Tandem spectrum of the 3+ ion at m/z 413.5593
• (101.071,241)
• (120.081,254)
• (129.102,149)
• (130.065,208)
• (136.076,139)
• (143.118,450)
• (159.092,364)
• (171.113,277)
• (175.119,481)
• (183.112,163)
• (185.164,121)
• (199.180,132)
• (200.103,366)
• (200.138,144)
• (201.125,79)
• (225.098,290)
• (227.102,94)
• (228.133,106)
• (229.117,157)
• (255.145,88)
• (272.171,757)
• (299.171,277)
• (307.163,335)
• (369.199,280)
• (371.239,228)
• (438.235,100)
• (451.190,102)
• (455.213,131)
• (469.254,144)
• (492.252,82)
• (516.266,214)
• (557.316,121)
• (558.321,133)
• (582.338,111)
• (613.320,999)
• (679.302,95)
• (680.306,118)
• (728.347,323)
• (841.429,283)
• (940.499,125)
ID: VAQVLDPFGHR (confidence 99%)
Calculated mass: 1237.6568 Da; Cleavages seen: 8 of 10
Peak labels:
y5 613.32
y1 175.12
a2 143.12
int. AQ 200.10
y5^2 307.16
y6 728.35
y7 841.43
y3 369.20
b3 299.17
b2 171.11
imm F 120.08
imm Q 101.07
y4 516.27
int. LD 229.12
int. QV-CO 200.14
y8 940.50
int. QV 228.13
int. LD-CO 201.13
Likely co-fragmented peptide: SHPELDWVPR, charge 3, m/z 412.54; its peaks: b2 225.10, y2 272.17, y3 371.24, b4 451.19, y4 557.32, b6 679.30

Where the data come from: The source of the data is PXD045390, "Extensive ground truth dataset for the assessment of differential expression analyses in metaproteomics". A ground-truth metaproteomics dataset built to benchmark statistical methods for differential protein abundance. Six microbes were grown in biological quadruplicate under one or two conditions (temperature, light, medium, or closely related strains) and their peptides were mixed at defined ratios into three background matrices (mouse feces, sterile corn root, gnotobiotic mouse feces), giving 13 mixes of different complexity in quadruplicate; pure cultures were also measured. Peptides were produced with trypsin as the protease. Peptides were fragmented with HCD and the spectra were recorded on Orbitrap Exploris 480.